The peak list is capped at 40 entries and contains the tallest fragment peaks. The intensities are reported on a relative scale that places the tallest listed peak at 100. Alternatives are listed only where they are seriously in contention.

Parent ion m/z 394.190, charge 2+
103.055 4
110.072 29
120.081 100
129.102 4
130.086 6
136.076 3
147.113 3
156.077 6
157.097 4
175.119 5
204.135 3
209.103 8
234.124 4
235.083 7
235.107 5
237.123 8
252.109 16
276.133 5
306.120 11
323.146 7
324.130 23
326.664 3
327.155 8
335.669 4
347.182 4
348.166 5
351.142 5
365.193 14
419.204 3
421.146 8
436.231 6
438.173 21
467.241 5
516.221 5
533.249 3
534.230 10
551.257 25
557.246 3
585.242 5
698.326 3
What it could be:
#1 INHADFA	90%
Formula: C35H50N10O11 | Monoisotopic mass: 786.3661 Da | Share of listed intensity explained: 73% | Cleavages seen: 4 of 6 | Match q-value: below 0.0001 | From protein: Laminin subunit alpha-2 (LAMA2, P24043) | Location: 2808-2814 | Protein's organism: Homo sapiens | Peptide ends: one end was not made by the enzyme | Residues the ladder does not order: I1-H3
Fragment ions: immonium F = 120.081 | immonium H = 110.072 | b5+ = 551.257 | int HAD = 324.130 | int NHAD = 438.173 | int NH = 252.109 | b3+ = 365.193 | b5-NH3+ = 534.230 | int HA = 209.103 | y2+ = 237.123 | int NHA = 323.146 | b4+ = 436.231 | b3-NH3+ = 348.166 | b5++ = 276.133 | b3-H2O+ = 347.182 | b4-NH3+ = 419.204 | b5-H2O+ = 533.249 | b6+ = 698.326

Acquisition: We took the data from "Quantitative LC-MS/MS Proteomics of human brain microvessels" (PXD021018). Species of origin: Homo sapiens. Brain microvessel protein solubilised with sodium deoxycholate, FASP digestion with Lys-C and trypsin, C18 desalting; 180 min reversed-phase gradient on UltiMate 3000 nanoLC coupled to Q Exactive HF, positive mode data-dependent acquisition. Peptides were produced with trypsin as the protease. Setup: Q Exactive HF, HCD.